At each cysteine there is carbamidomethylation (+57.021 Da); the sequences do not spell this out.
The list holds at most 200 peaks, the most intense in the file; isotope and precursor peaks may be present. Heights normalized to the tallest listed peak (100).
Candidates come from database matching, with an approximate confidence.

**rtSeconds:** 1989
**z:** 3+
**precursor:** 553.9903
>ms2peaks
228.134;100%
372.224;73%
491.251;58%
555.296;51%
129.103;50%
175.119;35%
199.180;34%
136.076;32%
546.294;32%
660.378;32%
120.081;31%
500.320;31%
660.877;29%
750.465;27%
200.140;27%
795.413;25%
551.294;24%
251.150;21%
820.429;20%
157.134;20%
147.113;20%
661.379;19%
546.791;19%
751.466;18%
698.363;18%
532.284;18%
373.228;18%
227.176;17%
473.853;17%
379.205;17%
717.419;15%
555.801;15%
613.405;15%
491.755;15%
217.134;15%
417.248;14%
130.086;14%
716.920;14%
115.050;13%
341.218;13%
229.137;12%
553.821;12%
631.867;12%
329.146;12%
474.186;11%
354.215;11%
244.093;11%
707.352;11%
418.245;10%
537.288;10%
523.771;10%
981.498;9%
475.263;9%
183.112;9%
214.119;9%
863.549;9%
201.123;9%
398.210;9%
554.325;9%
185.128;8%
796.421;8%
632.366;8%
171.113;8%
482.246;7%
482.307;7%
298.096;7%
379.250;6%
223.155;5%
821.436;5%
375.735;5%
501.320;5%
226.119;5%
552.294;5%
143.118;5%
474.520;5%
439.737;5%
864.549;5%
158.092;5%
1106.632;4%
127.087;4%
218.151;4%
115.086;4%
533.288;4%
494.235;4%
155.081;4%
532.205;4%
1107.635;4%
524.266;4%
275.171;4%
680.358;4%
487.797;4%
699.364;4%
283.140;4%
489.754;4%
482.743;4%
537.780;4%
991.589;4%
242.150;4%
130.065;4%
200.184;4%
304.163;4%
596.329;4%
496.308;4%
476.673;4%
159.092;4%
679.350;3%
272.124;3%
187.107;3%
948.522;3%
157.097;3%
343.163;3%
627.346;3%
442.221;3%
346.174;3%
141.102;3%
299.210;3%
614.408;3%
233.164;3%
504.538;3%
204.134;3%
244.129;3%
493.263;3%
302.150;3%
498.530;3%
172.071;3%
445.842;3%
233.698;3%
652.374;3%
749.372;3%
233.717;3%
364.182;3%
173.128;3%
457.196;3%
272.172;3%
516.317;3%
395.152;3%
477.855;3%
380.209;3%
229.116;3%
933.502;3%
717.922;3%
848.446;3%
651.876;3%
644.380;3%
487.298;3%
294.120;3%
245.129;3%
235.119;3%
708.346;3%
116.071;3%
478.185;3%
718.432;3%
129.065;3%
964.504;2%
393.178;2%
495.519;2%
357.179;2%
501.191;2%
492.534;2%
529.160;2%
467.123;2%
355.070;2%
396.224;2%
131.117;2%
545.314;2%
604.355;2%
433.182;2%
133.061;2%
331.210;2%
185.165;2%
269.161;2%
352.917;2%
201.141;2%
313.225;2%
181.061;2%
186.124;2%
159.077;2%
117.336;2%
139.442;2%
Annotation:
| m/z | ion |
|---|---|
| 147.113 | y1 +K |
| 218.151 | y2 +A |
| 275.171 | y3 +G |
| 372.224 | y4 +P |
| 500.320 | y5 +K |
| 613.405 | y6 +I |
| 750.465 | y7 +H |
| 375.735 | y7^2 |
| 863.549 | y8 +I |
| 496.308 | y9^2 +Q |
| 1106.632 | y10 +D |
| 631.867 | y12^2 +GV |
| 660.378 | y13^2 +G |
| 716.920 | y14^2 +L |
| 115.050 | b1 +[+43.0058]-A |
| 228.134 | b2 +I |
| 341.218 | b3 +L |
| 129.103 | y1-H2O |
| 130.086 | y1-NH3 |
| 201.123 | y2-NH3 |
| 354.215 | y4-H2O |
| 242.150 | y5-NH3^2 |
| 487.797 | y9-NH3^2 |
| 545.314 | y10-NH3^2 |
| 200.140 | a2 |
| 313.225 | a3 |
| 214.119 | int(GGV) |
| 226.119 | int(PGA) |
| 272.124 | int(GVD) |
| 329.146 | int(GGVD) |
| 343.163 | int(VDQ) |
| 357.179 | int(DQI) |
| 494.235 | int(DQIH) |
| 201.141 | a2 M+1 |
| 229.137 | b2 M+1 |
| 373.228 | y4 M+1 |
| 501.320 | y5 M+1 |
| 614.408 | y6 M+1 |
| 632.366 | y12^2 M+1 |
| 660.877 | y13^2 M+1 |
| 661.379 | y13^2 M+2 |
| 717.419 | y14^2 M+1 |
| 717.922 | y14^2 M+2 |
| 751.466 | y7 M+1 |
| 864.549 | y8 M+1 |
| 1107.635 | y10 M+1 |
Candidate sequences:
1. [+43.0058]-AILGGVDQIHIKPGAK: 0.99
Precursor mass error: +1.4 ppm
Explained intensity: 41%

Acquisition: Sampled organism(s): Homo sapiens. Sample conditions: material: lung tissue; clinical group: lung squamous cell carcinoma tumor; method: label-free LC-MS/MS, Q Exactive, basic reversed-phase fractionation; fraction: bRPLC fraction 03. Fragmentation | HCD.